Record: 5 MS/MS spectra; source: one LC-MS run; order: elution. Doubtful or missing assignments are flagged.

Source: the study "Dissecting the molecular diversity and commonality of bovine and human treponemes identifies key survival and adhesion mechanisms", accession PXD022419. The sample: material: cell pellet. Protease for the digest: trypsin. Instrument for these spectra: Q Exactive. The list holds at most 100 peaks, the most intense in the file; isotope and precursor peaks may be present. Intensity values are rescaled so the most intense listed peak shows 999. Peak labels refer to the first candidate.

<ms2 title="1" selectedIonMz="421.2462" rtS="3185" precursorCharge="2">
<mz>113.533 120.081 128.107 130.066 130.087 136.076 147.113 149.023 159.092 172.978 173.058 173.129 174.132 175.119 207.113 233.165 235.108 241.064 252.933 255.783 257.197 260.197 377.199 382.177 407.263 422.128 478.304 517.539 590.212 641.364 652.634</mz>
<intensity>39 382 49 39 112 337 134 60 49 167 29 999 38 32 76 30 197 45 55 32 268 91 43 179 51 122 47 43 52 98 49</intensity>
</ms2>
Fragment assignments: y1 = 147.11 | y2 = 260.20 | y3 = 407.26 | y4 = 478.30 | y5 = 641.36 | y1-NH3 = 130.09 | a2 = 173.13 | internal-YA-CO = 207.11 | internal-YA = 235.11 | internal-YAF = 382.18 | imm(F) = 120.08 | imm(Y) = 136.08 | a2 isotope = 174.13
Possible identities:
  SIYAFLK (confidence 90%)
From protein: Flavodoxin domain-containing protein (HMPREF9195_00870, A0AA87NSW8)

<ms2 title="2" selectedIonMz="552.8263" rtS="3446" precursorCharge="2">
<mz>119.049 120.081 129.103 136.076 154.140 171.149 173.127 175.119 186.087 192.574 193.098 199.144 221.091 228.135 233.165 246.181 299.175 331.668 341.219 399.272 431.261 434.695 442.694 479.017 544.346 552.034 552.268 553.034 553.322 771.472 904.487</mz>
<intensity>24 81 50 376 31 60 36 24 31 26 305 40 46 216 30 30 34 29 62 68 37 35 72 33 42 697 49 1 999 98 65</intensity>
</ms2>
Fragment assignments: y2 = 246.18 | y4 = 431.26 | y5 = 544.35 | y7 = 771.47 | b2 = 221.09 | y1-H2O = 129.10 | a2 = 193.10 | internal-NA = 186.09 | internal-IN = 228.14 | internal-INI = 341.22 | imm(Y) = 136.08
Possible identities:
  GYINILNAVK (confidence 90%)
From protein: Helicase HerA-like C-terminal domain-containing protein (HMPREF9195_00326, A0AA87NRK9)

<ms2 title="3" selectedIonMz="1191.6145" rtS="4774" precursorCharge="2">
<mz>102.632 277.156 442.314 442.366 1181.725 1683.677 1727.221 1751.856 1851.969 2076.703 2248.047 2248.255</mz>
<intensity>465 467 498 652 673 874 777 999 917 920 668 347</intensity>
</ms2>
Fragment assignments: none
Possible identities: unassigned

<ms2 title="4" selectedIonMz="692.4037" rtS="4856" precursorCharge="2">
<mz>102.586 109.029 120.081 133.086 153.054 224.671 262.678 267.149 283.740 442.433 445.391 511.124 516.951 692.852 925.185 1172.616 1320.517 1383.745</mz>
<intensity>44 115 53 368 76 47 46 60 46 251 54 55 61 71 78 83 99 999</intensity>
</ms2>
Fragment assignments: none
Possible identities: unknown

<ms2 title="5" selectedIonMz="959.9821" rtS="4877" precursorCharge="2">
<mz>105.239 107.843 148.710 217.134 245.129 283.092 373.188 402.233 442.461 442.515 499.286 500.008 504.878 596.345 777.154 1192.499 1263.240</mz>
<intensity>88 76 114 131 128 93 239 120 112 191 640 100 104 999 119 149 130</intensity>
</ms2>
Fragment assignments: y4 = 402.23 | y5 = 499.29 | y6 = 596.35 | internal-PF-CO = 217.13 | internal-PF = 245.13 | internal-PFQ = 373.19
Possible identities:
  DLPFQWGNFAFPPPTGK (confidence 60%)